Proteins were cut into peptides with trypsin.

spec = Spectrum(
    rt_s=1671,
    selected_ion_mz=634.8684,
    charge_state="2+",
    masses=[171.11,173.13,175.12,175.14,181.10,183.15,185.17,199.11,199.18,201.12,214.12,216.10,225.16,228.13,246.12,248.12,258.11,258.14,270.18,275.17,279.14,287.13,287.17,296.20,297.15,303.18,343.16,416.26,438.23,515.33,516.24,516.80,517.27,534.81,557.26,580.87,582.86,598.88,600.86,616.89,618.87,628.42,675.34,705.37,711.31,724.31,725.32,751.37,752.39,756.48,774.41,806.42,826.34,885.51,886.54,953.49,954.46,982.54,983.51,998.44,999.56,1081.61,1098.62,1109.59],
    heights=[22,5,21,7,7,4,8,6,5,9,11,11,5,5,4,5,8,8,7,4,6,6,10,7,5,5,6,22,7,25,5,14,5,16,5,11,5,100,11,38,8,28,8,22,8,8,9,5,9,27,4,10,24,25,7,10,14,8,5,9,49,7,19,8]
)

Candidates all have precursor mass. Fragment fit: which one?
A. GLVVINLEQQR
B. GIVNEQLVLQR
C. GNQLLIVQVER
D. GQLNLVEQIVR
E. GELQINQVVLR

B, i.e. GIVNEQLVLQR.

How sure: very strong, 99%
Fragment assignments: 171.11 is b(2) | 175.12 is y(1) | 270.18 is b(3) | 303.18 is y(2) | 343.16 is int. VNE | 416.26 is y(3) | 515.33 is y(4) | 628.42 is y(5) | 756.48 is y(6) | 885.51 is y(7) | 982.54 is y(8)-17 | 999.56 is y(8) | 1081.61 is y(9)-17 | 1098.62 is y(9)